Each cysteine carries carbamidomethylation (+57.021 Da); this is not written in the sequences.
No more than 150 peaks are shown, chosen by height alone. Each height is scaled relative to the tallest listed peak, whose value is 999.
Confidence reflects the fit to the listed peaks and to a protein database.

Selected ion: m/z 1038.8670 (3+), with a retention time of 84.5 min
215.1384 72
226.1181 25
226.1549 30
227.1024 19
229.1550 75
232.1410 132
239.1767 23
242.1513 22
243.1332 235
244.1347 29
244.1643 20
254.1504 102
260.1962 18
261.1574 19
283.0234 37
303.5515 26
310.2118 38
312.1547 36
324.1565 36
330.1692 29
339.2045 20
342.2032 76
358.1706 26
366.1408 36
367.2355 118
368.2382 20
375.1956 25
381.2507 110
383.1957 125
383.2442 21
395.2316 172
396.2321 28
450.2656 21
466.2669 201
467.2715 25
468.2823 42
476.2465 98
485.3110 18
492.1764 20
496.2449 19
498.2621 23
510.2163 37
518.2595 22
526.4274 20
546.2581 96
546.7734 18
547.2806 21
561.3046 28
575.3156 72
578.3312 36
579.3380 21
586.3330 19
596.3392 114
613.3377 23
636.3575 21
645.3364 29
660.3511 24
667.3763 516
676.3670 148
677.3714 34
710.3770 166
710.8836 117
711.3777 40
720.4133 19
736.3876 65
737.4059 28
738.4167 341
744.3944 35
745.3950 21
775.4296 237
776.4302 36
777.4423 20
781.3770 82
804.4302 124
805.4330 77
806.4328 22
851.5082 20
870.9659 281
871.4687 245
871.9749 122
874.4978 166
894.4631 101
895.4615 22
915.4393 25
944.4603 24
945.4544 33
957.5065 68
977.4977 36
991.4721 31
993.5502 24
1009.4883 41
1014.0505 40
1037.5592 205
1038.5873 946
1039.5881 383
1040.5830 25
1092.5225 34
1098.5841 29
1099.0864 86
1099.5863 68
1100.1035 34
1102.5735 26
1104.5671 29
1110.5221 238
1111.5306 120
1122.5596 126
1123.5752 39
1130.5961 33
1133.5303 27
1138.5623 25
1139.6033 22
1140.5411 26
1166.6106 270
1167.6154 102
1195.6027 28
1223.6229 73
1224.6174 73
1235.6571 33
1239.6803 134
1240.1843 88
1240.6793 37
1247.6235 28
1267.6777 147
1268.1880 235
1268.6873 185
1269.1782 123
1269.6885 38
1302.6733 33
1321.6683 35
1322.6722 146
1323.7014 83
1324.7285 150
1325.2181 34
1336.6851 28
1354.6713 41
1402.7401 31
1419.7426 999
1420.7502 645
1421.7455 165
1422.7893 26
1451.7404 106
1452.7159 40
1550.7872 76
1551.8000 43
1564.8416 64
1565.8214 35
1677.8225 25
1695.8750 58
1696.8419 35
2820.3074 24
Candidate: LEVPPEADGTLLTDLMPGVEYVVTVTAER (prob. 99%)
Modifications: none; Formula: C138H224N32O47S; Calculated mass: 3113.5842 Da; Matched intensity: 38%; Cleavages seen: 18 of 28; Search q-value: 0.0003; From protein: Tenascin-X (TNXB, P22105); Protein's organism: Homo sapiens; Order taken from the database: L1-E2, P4-A7, D8-T10, G18-V19, E20-Y21, A27-R29
Fragment matches: a2 at 215.1384, int(PE) at 227.1024, b2 at 243.1332, b2 isotope at 244.1347, int(PGV) at 254.1504, int(PPE) at 324.1565, y6-NH3^2 at 330.1692, b3 at 342.2032, y3-NH3 at 358.1706, y3 at 375.1956, int(PGVE) at 383.1957, y4 at 476.2465, int(PPEAD) at 510.2163, int(PGVEY) at 546.2581, y5 at 575.3156, y6 at 676.3670, y6 isotope at 677.3714, y13^2 at 710.3770, y13^2 isotope at 710.8836, b7 at 736.3876, y7 at 775.4296, y7 isotope at 776.4302, y8 at 874.4978, b10-H2O at 991.4721, b10 at 1009.4883, b11-H2O at 1104.5671, b11 at 1122.5596, y10 at 1166.6106, y10 isotope at 1167.6154, b12 at 1235.6571, y12 at 1322.6722, b13 at 1336.6851, y13-NH3 at 1402.7401, y13 at 1419.7426, y13 isotope at 1420.7502, y13 2nd isotope at 1421.7455, b14 at 1451.7404, y14 at 1550.7872, y14 isotope at 1551.8000, b15 at 1564.8416, b16-H2O at 1677.8225, b16 at 1695.8750

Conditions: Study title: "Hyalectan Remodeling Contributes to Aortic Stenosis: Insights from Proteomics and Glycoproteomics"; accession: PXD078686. Organism of origin: Homo sapiens. Recorded for this sample: material: aortic valve leaflet; extract: 4 M guanidine hydrochloride extract (core matrisome), deglycosylated. Proteolysis was carried out with trypsin. Instrument: Q Exactive HF (fragmentation by HCD).